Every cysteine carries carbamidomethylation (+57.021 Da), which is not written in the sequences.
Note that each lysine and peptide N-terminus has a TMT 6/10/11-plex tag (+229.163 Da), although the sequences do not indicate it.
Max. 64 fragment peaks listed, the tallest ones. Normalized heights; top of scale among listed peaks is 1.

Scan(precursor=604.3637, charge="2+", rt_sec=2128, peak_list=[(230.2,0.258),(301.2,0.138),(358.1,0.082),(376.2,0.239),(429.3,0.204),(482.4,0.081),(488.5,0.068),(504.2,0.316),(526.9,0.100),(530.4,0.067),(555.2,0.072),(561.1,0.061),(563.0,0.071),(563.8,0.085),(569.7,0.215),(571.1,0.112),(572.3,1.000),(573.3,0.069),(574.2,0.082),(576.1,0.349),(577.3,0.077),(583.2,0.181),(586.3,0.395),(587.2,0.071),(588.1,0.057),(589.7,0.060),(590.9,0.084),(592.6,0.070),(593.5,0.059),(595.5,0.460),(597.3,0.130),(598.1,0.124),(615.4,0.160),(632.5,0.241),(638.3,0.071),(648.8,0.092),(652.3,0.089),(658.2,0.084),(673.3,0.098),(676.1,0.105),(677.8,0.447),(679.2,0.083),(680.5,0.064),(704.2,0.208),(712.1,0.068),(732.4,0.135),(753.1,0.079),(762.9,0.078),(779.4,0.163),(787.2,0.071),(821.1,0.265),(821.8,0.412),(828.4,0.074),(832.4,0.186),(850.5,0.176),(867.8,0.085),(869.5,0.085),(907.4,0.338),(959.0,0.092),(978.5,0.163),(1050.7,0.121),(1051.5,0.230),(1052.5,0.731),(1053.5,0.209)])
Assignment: AGAFQGAK
ID confidence: 99%
Mass error: +0.2 ppm | Share of listed intensity explained: 28% | Backbone bonds with an ion: 6 of 7 | Protein: Chondroadherin (CHAD, O15335) | Taxon: Homo sapiens | Residues whose order the peaks leave open: G6-A7
Fragment ions: p-H2O++ (595.5) | b4+ (576.1) | y7+ (907.4) | y3+ (504.2) | y4+ (632.5) | y1+ (376.2) | b5+ (704.2) | b3+ or y2-H2O+ (429.3) | b7+ (832.4) | y6+ (850.5) | y5+ (779.4) | b1+ (301.2) | b4+ isotope (577.3)

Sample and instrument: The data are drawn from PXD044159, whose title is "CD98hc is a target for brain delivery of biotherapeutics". Sample origin: Homo sapiens. Protease used: trypsin. Instrument: Orbitrap Fusion; fragmentation: CID. MS2 resolution: low (0.5 m/z tolerance).